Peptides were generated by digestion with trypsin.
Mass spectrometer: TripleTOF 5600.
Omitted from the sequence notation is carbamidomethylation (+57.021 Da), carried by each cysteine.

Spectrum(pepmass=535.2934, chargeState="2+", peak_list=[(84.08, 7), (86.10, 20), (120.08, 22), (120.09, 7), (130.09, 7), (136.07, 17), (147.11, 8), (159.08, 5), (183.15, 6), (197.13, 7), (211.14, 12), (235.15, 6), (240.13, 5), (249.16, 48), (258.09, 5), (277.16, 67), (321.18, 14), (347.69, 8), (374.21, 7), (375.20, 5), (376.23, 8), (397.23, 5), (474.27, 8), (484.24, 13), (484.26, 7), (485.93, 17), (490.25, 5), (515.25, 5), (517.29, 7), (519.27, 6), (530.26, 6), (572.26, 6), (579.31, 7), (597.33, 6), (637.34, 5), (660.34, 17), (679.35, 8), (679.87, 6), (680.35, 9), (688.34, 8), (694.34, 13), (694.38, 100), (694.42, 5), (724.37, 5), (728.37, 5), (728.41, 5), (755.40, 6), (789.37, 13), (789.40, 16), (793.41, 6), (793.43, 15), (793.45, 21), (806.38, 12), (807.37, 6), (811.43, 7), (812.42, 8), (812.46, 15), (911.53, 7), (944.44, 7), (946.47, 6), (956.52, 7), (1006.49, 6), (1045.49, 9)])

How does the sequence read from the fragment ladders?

With a charge of 2+, the precursor at m/z 535.2934 amounts to 1068.572 Da as a neutral molecule.

y series | from C-terminus | start H2O + H+ (19.018):
y1 147.11: +128.09 = K
y3 321.18: +174.07 = tentatively S + S
y4 484.24: +163.06 = Y
y5 597.33: +113.09 = L/I
y6 694.38: +97.05 = P
y7 793.45: +99.07 = V
y8 956.52: +163.07 = Y
What remains between the final y ion and the whole peptide (MH+)? 113.06 = L/I

Combined: LYVPLY{174.07}K. These steps give only the mass of each gap. L is written for L/I.

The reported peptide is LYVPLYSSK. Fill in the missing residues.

174.07 Da is SS, whose residues add up to 174.064.
Whole peptide: calculated 1068.586 Da, measured 1068.572.

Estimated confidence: high
Fragment assignments: immonium K-NH3 = 84.08; immonium L/I = 86.10; y1-NH3 = 130.09; immonium Y = 136.07; y1 = 147.11; internal VP = 197.13; a2 = 249.16; b2 = 277.16; y3 = 321.18; y6^2+ = 347.69; y7^2+ = 397.23; y4 = 484.24; y5-H2O = 579.31; y5 = 597.33; y6 = 694.38; y7 = 793.45; y8 = 956.52